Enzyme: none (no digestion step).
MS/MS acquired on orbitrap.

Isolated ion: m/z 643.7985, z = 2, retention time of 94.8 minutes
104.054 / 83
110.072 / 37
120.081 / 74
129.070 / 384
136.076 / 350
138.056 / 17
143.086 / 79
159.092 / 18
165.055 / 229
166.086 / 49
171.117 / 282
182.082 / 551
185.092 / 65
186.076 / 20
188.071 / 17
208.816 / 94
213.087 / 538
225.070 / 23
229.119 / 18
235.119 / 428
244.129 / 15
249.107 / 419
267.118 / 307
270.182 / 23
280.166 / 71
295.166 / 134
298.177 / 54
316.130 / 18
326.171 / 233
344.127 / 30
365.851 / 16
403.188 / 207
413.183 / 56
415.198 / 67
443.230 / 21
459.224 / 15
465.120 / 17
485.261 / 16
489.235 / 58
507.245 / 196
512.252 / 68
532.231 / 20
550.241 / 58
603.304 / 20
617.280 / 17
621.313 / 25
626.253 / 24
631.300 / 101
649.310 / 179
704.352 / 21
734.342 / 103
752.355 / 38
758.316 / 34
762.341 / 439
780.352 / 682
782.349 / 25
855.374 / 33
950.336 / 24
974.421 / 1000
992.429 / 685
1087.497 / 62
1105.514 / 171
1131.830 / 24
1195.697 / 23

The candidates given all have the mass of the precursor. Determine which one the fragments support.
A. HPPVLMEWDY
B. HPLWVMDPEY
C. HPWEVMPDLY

C, peptide HPWEVMPDLY. b and y ion matches: 3 for A, 3 for B and 9 for C.

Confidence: confident
Fragment annotation: 974.421 b8-H2O | 992.429 b8 | 780.352 b6 | 182.082 y1 | 213.087 internal-PD | 762.341 b6-H2O | 235.119 b2 | 136.076 imm. Y | 326.171 internal-PDL | 403.188 b3-H2O | 507.245 y4 | 649.310 b5 | 1105.514 b9 | 295.166 y2 | 631.300 b5-H2O | 104.054 imm. M | 512.252 internal-PWEV | 415.198 internal-WEV | 185.092 internal-PD-CO | 1087.497 b9-H2O | 550.241 b4 | 489.235 y4-H2O | 413.183 internal-PWE | 752.355 a6 | 110.072 imm. H | 344.127 internal-MPD | 621.313 a5 | 532.231 b4-H2O | 229.119 internal-EV | 159.092 imm. W | 316.130 internal-WE